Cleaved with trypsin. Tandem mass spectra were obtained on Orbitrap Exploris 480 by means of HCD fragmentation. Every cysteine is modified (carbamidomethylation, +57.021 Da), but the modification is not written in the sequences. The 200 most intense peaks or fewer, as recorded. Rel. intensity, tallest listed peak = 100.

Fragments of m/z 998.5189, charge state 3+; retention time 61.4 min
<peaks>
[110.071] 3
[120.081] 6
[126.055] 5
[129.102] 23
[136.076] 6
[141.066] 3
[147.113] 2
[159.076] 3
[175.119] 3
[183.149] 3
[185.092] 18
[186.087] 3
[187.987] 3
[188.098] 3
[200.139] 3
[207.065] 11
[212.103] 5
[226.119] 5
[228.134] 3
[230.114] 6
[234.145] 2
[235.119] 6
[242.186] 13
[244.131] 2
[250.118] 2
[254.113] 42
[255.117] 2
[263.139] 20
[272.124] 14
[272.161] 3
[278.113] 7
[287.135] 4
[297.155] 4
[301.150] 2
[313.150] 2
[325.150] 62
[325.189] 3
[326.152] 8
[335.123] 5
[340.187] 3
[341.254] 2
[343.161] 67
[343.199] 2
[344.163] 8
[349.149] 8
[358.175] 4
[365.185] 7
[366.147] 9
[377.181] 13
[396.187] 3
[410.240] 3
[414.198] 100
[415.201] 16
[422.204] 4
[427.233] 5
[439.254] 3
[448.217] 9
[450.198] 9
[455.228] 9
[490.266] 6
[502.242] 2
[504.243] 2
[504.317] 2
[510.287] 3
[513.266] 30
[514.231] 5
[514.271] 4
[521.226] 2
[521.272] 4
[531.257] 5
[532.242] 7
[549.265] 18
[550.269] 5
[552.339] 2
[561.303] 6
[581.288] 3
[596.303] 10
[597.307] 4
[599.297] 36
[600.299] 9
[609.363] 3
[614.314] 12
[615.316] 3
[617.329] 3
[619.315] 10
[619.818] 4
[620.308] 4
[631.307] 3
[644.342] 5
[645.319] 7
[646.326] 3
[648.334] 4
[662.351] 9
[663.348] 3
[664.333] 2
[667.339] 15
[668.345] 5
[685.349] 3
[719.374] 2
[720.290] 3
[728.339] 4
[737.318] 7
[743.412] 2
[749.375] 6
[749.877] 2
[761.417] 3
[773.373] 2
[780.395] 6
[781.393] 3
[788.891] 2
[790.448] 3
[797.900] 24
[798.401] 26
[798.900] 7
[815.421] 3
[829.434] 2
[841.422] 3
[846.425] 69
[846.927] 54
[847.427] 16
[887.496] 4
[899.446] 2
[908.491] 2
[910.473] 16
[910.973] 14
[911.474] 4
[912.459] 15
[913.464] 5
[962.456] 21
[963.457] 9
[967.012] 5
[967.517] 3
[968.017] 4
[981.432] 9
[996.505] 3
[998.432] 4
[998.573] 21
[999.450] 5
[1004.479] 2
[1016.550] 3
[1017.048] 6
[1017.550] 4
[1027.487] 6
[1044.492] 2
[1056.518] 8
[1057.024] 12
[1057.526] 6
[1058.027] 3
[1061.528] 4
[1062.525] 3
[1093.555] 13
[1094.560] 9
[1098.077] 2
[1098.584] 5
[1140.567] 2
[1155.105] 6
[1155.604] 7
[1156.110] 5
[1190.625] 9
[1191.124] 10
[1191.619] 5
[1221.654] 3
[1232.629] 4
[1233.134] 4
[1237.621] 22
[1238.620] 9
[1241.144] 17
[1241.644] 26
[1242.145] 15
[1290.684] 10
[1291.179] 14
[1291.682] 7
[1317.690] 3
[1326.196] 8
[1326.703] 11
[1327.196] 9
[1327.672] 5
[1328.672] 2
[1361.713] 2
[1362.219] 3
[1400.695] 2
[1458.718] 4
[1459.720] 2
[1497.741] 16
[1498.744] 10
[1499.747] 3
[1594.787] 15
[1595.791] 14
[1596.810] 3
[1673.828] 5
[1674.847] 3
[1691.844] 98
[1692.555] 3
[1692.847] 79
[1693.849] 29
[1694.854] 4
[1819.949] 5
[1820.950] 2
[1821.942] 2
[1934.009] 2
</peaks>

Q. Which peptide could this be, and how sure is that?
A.
1. (+42.01)-AASAAVTANYVLKPPPYPLDALEPHMSK (prob. 0.99)

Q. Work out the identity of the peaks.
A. b5+ at 414.198, y15+ at 1691.844, y15+ 13C at 1692.847, y15++ at 846.425, b4+ at 343.161, b4-H2O+ at 325.150, y15++ 13C at 846.927, b3-H2O+ at 254.113, y5+ at 599.297, b6+ at 513.266, y15+ 13C2 at 1693.849, y22++ 13C at 1241.644, y14++ 13C at 798.401, y14++ at 797.900, y1-H2O+ at 129.102, y11+ at 1237.621, b10+ at 962.456, int(YV) at 263.139, b2+ at 185.092, y22++ at 1241.144, b5+ 13C at 415.201, y16++ at 910.473, y13+ at 1497.741, y15++ 13C2 at 847.427, y14+ at 1594.787, b8-H2O+ at 667.339, y8+ at 912.459, y22++ 13C2 at 1242.145, y14+ 13C at 1595.791, b3+ at 272.124, y23++ 13C at 1291.179, y16++ 13C at 910.973, int(NYV) at 377.181, int(LK) at 242.186, b7+ at 614.314, y24++ 13C at 1326.703, y23++ at 1290.684, y13+ 13C at 1498.744, y21++ 13C at 1191.124, b7-H2O+ at 596.303, y11++ at 619.315, y11+ 13C at 1238.620, y24++ 13C2 at 1327.196, int(PPPY) at 455.228, b10+ 13C at 963.457, y8-NH3++ at 448.217, int(TANY) at 450.198, y5+ 13C at 600.299, y21++ at 1190.625, y24++ at 1326.196, b4+ 13C at 344.163, int(ANY) at 349.149, b4-H2O+ 13C at 326.152, int(NY) at 278.113, y23++ 13C2 at 1291.682, y3+ at 365.185, y14++ 13C2 at 798.900, y20++ 13C at 1155.604, y20++ at 1155.105, y9+ at 1027.487, y18++ 13C at 1017.048, int(ASA) at 230.114, int(PH) at 235.119, y13++ at 749.375, imm Y at 136.076, int(NYVL) at 490.266, y21++ 13C2 at 1191.619, y16+ at 1819.949, y17++ at 967.012, y19++ 13C at 1098.584, b8-H2O+ 13C at 668.345, int(ASA-H2O) at 212.103, y20++ 13C2 at 1156.110, y8+ 13C at 913.464, y15-H2O+ at 1673.828, y11++ 13C at 619.818, y16++ 13C2 at 911.474, y17++ 13C2 at 968.017, int(TAN) at 287.135, b11+ at 1061.528, y15+ 13C3 at 1694.854, b6+ 13C at 514.271, b7-H2O+ 13C at 597.307, y22-NH3++ at 1232.629, y6+ at 728.339, int(PPY) at 358.175, y18++ 13C2 at 1017.550, y22-NH3++ 13C at 1233.134, y24-NH3++ at 1317.690, y18++ at 1016.550, int(AVT) at 272.161, imm H at 110.071, b8+ at 685.349, b7+ 13C at 615.316, y7+ at 841.422, y17++ 13C at 967.517, y25++ 13C at 1362.219, int(LEP) at 340.187, int(AS) at 159.076, y13+ 13C2 at 1499.747, int(AS-H2O) at 141.066, b5-H2O+ at 396.187, int(AN) at 186.087, b11+ 13C at 1062.525, y5-H2O+ at 581.288, b11-NH3+ at 1044.492, b3-H2O+ 13C at 255.117, int(VLK) at 341.254, a3+ at 244.131, y25++ at 1361.713, int(YVLK) at 504.317, y2+ at 234.145, y1+ at 147.113, y16+ 13C2 at 1821.942, y13++ 13C at 749.877, y10+ at 1140.567, y16+ 13C at 1820.950, y19++ at 1098.077, y12+ at 1400.695, y14-H2O++ at 788.891, int(NY-CO) at 250.118, y4+ at 502.242, int(AAVT) at 343.199, int(ASAA) at 301.150

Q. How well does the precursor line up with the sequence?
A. m/z (calc) = 998.5196; error = -0.7 ppm.